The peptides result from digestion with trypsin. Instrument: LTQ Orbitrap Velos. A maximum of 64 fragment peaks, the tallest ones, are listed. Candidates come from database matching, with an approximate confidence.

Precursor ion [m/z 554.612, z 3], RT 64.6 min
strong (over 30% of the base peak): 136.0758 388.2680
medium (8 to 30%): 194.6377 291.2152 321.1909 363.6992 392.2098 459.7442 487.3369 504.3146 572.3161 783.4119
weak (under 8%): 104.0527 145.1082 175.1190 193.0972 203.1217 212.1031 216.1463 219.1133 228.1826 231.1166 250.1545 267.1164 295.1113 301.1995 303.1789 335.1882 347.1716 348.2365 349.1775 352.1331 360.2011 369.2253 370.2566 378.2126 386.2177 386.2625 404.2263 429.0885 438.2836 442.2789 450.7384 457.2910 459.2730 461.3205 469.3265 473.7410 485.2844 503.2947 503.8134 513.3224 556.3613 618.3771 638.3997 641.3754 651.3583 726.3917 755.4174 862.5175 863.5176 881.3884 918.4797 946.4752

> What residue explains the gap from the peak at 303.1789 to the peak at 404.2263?
Measured gap 101.0474 versus residue mass 101.0477: a match to threonine (T).

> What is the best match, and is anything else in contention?
1. (+144.10)-ASTVS(+79.97)PGGYMVPK(+144.10) 0.99

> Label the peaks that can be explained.
104.05 = imm(M) | 136.08 = imm(Y) | 145.11 = intact tag | 194.64 = y(2)++ | 203.12 = internal MV-CO | 212.10 = internal PGG | 216.15 = b(1) | 231.12 = internal MV | 267.12 = internal YM-CO | 291.22 = y(1) | 295.11 = internal YM | 303.18 = b(2) | 352.13 = internal GYM | 370.26 = y(2)-H2O | 386.22 = b(3)-H2O | 388.27 = y(2) | 404.23 = b(3) | 469.33 = y(3)-H2O | 485.28 = b(4)-H2O | 487.34 = y(3) | 503.29 = b(4) | 572.32 = b(5)-H3PO4 | 618.38 = y(4) | 726.39 = b(7)-H3PO4 | 783.41 = b(8)-H3PO4 | 881.39 = b(8) | 946.48 = b(9)-H3PO4